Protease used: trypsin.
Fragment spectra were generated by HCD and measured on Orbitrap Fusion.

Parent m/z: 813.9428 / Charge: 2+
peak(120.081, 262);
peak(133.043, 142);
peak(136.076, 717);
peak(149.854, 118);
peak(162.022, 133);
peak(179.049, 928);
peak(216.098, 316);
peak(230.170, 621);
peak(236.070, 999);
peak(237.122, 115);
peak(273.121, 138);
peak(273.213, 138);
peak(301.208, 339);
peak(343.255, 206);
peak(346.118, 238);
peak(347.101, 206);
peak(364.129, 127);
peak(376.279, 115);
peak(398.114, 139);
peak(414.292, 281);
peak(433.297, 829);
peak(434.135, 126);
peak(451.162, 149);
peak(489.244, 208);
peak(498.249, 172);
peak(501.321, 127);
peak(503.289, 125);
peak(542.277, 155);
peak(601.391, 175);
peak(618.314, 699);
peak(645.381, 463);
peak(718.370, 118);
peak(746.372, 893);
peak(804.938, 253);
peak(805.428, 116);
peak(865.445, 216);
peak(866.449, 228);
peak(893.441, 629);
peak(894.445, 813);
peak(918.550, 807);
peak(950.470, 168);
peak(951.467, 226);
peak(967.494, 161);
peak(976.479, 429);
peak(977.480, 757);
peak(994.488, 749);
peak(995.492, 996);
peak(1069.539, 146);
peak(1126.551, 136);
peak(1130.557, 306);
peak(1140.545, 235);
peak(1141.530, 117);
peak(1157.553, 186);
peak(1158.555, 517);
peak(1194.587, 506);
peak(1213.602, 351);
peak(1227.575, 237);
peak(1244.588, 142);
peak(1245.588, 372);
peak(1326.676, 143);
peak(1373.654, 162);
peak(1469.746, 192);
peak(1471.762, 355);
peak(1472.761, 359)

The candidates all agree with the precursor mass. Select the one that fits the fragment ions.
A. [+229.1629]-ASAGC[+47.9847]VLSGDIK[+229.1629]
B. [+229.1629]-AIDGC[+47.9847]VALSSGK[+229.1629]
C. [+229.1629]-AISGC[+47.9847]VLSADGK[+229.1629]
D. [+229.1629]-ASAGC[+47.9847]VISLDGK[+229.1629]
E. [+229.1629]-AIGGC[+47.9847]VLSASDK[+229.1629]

[+229.1629]-AISGC[+47.9847]VLSADGK[+229.1629], labeled C. Matched fragment ions of the b and y series: 3 for A, 7 for B, 11 for C, 5 for D and 5 for E.

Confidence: 85%
Peak assignments:
376.279	y(1) +K[+229.1629]
433.297	y(2) +G
918.550	y(7)
1069.539	y(8) +C[+47.9847]
1126.551	y(9) +G
1213.602	y(10) +S
1326.676	y(11) +I
301.208	b(1) +[+229.1629]-A
414.292	b(2) +I
501.321	b(3) +S
1194.587	b(10)
273.213	a(1)
804.938	precursor-H2O++
805.428	precursor-NH3++
230.170	cleaved tag